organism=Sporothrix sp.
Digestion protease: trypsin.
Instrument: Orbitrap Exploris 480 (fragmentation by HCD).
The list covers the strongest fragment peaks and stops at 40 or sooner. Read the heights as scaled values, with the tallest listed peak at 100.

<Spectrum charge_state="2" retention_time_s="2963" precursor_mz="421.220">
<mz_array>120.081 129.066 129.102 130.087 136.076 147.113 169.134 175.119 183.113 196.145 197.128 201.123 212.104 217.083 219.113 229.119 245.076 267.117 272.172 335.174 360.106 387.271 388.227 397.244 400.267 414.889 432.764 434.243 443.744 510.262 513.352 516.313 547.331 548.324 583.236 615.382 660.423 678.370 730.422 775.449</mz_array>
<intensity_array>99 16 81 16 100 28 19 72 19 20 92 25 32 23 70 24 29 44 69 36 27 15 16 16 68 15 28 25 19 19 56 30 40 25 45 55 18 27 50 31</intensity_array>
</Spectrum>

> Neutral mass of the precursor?
840.425 Da, i.e. (m/z − 1.00728) × 2.

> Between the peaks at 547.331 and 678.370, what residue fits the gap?
The spacing comes out at 131.039. That corresponds to methionine (M), residue mass 131.040.

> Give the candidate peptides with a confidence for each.
YMIVGMK
Estimated confidence: confident

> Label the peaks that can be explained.
y1-H2O at 129.102, y1-NH3 at 130.087, immonium Y at 136.076, y1 at 147.113, a2 at 267.117, y3 at 335.174, y4 at 434.243, y5 at 547.331, y6 at 678.370

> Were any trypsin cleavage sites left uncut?
None present.

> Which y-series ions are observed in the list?
y1, y3, y4, y5 and y6.

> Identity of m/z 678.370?
Peak m/z 678.370 -> y6: the last 6 residues (MIVGMK), charge 1+.

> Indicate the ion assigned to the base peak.
m/z 136.076 represents immonium Y, namely the immonium ion of tyrosine.